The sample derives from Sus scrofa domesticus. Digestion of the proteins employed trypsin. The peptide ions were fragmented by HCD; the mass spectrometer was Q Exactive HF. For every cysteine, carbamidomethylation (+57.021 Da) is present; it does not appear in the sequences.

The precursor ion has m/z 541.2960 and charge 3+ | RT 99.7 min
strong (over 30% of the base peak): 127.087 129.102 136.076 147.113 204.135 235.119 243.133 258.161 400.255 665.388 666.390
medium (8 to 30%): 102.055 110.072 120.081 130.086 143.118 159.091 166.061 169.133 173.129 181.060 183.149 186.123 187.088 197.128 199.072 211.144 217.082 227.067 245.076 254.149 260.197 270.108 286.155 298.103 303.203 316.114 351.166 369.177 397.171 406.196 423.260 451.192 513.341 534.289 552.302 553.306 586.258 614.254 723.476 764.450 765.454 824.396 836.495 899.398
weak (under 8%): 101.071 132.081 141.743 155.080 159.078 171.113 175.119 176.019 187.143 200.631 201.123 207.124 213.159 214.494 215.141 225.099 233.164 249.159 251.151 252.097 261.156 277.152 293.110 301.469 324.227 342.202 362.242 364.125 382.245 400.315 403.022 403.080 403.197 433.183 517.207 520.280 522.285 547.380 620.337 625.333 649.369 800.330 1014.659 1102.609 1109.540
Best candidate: VWPHSEYPLIPVGK
Confidence: confident
Molecular formula: C79H116N18O19 | Calculated mass: 1620.8664 Da | Precursor error: -0.1 ppm | Order not shown by the fragments: V1-W2, S5-Y7, P8-L9
Fragment ions: 400.255 is y4, 204.135 is y2, 147.113 is y1, 129.102 is y1-H2O, 136.076 is imm(Y), 258.161 is a2, 110.072 is imm(H), 130.086 is y1-NH3, 614.254 is PHSEY internal, 159.091 is imm(W), 286.155 is b2, 102.055 is imm(E), 303.203 is y3, 451.192 is PHSE internal, 723.476 is y7, 513.341 is y5, 899.398 is b7, 186.123 is y2-H2O, 254.149 is PVG internal, 620.337 is y11(2+), 324.227 is PLI internal, 362.242 is y7(2+), 382.245 is y4-H2O, 1109.540 is b9, 200.631 is y4(2+), 1102.609 is y10, 517.207 is HSEY internal